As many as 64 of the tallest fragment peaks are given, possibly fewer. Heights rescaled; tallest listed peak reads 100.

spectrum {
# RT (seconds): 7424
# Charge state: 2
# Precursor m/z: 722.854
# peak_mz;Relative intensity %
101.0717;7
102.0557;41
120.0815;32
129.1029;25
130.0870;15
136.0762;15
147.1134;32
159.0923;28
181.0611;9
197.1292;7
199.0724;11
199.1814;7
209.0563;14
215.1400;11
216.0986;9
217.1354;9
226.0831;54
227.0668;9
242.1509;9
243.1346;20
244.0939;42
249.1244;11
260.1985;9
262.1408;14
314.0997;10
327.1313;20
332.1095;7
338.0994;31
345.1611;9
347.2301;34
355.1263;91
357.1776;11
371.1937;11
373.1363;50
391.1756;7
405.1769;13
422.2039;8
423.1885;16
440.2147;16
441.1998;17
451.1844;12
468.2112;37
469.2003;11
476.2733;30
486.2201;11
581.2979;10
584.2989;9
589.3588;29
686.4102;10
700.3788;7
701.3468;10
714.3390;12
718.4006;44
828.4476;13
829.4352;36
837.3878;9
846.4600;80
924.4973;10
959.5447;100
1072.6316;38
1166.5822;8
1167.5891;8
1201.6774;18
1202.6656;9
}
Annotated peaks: y1+ +K 147.1134 | y2+ +D 262.1408 | b6+ 837.3878 | y1-H2O+ 129.1029 | y1-NH3+ 130.0870 | parent-NH3++ 714.3390 | imm(Q) 101.0717 | imm(F) 120.0815
Top hit: (+43.01)-FLDRFDFAQDK
Confidence: 0.35
Not ruled out: something else - 0.65
Neutral mass: 1443.693 Da

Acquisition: Taxonomy: Nematostella vectensis. Recorded for this sample: material: whole polyps (3 females pooled); strain: North Carolina population; treatment: control (20 °C, normal conditions). Proteins were cut into peptides with trypsin. For these measurements the instrument was Q Exactive and fragmentation was done by HCD.